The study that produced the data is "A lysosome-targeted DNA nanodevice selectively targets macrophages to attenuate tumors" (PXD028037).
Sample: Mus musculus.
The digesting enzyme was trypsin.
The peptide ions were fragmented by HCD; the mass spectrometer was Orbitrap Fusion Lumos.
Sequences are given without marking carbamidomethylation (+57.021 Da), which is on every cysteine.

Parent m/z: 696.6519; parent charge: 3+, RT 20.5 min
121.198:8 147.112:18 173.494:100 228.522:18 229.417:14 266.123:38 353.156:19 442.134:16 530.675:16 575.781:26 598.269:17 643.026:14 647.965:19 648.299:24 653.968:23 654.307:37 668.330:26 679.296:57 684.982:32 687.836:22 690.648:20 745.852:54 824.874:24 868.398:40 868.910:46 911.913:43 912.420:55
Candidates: {"GAHSSSAPAGDSSTREPSGAMK": "fairly confident, 90%"}
Chemical formula: C82H134N28O34S | Intensity explained: 48% | Bond coverage: 7 of 21 | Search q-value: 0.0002 | From protein: FYVE, RhoGEF and PH domain-containing protein 3 (Fgd3, O88842) | Protein positions: 45-66 | Species: Mus musculus | Order taken from the database: G1-A2, S6-A7, P8-D11, S12-M21
Annotated peaks:
147.112 y1
266.123 b3
353.156 b4
575.781 y11++
653.968 y20+++
654.307 y20+++ 13C
690.648 precursor-H2O+++
745.852 y15++
824.874 y17++
868.398 y18++
911.913 y19++
912.420 y19++ 13C